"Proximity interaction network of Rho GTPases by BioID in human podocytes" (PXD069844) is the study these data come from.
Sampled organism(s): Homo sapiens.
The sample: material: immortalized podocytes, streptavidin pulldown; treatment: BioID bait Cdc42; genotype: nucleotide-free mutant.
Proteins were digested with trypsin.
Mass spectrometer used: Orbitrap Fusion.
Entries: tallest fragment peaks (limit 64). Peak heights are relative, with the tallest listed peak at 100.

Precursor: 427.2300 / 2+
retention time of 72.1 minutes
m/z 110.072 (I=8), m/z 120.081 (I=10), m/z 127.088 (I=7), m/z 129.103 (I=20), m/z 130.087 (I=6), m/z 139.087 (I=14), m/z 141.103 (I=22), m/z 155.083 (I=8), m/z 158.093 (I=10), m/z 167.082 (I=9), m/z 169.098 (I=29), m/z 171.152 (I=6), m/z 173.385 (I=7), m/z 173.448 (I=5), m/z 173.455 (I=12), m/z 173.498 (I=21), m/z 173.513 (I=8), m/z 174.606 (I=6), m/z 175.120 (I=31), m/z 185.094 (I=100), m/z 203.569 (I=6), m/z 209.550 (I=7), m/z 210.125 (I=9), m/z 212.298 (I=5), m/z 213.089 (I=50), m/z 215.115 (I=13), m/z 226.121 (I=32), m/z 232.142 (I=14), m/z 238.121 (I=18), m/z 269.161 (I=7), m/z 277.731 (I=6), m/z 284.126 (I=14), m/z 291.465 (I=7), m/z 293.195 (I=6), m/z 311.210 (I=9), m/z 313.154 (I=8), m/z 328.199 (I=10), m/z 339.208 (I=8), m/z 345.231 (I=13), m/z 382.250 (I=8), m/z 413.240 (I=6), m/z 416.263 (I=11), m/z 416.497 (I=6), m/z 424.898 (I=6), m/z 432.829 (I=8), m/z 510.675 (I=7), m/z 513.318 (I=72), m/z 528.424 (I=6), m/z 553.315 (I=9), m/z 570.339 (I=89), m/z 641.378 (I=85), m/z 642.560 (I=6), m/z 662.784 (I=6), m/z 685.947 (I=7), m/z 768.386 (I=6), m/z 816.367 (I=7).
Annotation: 175.120 y1 +R; 345.231 y3 +GL; 416.263 y4 +A; 513.318 y5 +P; 641.378 y6 +Q; 213.089 b2 +PD; 158.093 y1-NH3; 328.199 y3-NH3; 185.094 a2; 313.154 a3; 141.103 int PA-CO; 169.098 int PA; 226.121 int QP; 339.208 int PAGL
Peptide call: PDQPAGLR
Assignment confidence: confident
PTMs: none
Formula: C36H60N12O12
Theoretical neutral mass: 852.4454 Da
Share of listed intensity explained: 52%
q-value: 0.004
Neutral mass: 852.445 Da
Cleavage: one end was not made by the enzyme
Residues the ladder does not order: P1-D2, G6-L7